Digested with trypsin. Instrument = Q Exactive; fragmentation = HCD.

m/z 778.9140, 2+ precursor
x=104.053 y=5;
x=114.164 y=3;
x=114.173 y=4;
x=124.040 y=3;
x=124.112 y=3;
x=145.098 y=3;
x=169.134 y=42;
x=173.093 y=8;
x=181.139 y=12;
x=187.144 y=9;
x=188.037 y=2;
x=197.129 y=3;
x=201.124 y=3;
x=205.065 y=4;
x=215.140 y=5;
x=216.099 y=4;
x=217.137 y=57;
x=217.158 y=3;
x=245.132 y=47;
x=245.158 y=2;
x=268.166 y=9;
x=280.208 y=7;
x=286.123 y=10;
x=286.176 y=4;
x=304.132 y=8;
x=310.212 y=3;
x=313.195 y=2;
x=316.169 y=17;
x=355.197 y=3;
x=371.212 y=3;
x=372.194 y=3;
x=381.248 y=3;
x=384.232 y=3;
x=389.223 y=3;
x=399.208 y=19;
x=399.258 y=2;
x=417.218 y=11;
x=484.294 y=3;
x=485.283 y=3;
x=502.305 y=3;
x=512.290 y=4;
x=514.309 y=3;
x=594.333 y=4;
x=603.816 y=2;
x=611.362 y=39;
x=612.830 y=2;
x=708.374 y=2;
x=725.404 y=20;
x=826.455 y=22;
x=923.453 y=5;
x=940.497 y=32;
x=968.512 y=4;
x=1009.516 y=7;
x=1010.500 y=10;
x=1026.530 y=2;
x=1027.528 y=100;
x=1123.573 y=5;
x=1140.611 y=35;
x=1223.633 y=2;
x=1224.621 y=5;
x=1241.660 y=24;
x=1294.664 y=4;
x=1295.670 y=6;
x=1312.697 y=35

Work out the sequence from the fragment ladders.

For precursor m/z 778.9140 and charge 2+: neutral mass 1555.813 Da.

The y series is read from the C-terminus and starts from water plus a proton (19.018):
y1 181.139: +162.121 = R(+6.02)
y2 280.208: +99.069 = V
y4 514.309: +234.101 = a gap that may be A + Y, or F + S, or H + P (this step gives no order)
y5 611.362: +97.053 = P
y6 725.404: +114.042 = N
y7 826.455: +101.051 = T
y8 940.497: +114.042 = N
y9 1027.528: +87.031 = S
y10 1140.611: +113.083 = L/I
y11 1241.660: +101.049 = T
y12 1312.697: +71.037 = A
Delta (MH+ - last y): 244.12 = a gap that may be F + P, or L/I + M (this step gives no order)

From a start of one proton (1.007), the b ions read from the N-terminal end:
b2 245.132: +244.125 = a gap that may be F + P, or L/I + M (this step gives no order)
b3 316.169: +71.037 = A
b4 417.218: +101.049 = T

The steps fix <gap 244.125>ATLSNTNP<gap 234.101>VR(+6), where a mass stands for residues that they leave open. Read L as L or I.

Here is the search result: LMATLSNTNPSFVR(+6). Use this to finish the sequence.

244.125: LM, 244.125 by calculation
234.101: SF, 234.100 by calculation
Its calculated mass is 1555.812 Da, and the precursor gives 1555.813.

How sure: secure, 99%
Explained peaks: M immonium = 104.053 | internal AT-CO = 145.098 | internal AT = 173.093 | y1 = 181.139 | internal TL-CO = 187.144 | internal TL-H2O = 197.129 | internal LS = 201.124 | internal TL = 215.140 | internal NT = 216.099 | a2 = 217.137 | b2 = 245.132 | internal ATL-H2O = 268.166 | y2 = 280.208 | internal MAT-H2O = 286.123 | internal ATL = 286.176 | internal MAT = 304.132 | b3 = 316.169 | a4 = 389.223 | b4-H2O = 399.208 | b4 = 417.218 | b5-H2O = 512.290 | y4 = 514.309 | y5-NH3 = 594.333 | y5 = 611.362 | y6-NH3 = 708.374 | y6 = 725.404 | y7 = 826.455 | y8 = 940.497 | y9-H2O = 1009.516 | y9-NH3 = 1010.500 | y9 = 1027.528 | y10 = 1140.611 | y11 = 1241.660 | y12-NH3 = 1295.670 | y12 = 1312.697